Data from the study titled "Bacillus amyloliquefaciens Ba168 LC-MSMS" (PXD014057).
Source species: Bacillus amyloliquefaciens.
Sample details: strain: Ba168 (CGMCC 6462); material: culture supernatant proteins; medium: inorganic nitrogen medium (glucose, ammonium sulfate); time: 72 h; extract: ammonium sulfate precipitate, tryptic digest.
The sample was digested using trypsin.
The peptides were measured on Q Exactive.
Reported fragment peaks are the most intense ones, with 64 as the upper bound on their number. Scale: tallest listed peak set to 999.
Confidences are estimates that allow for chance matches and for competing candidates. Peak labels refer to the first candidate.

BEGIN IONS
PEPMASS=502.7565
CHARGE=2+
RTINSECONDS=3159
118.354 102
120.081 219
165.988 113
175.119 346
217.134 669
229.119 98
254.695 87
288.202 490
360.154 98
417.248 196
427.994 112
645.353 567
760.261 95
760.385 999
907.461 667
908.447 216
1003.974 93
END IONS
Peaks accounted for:
mz,ion
175.119,y1
288.202,y2
417.248,y3
645.353,y5
760.385,y6
907.461,y7
360.154,b3
217.134,a2
229.119,internal DI
120.081,imm. F
Top candidate: PFDIDEIR [99%]
Molecular formula: C45H69N11O15; Intensity explained: 84%; Cleavages seen: 6 of 7; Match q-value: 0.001; Residues the ladder does not order: I4-D5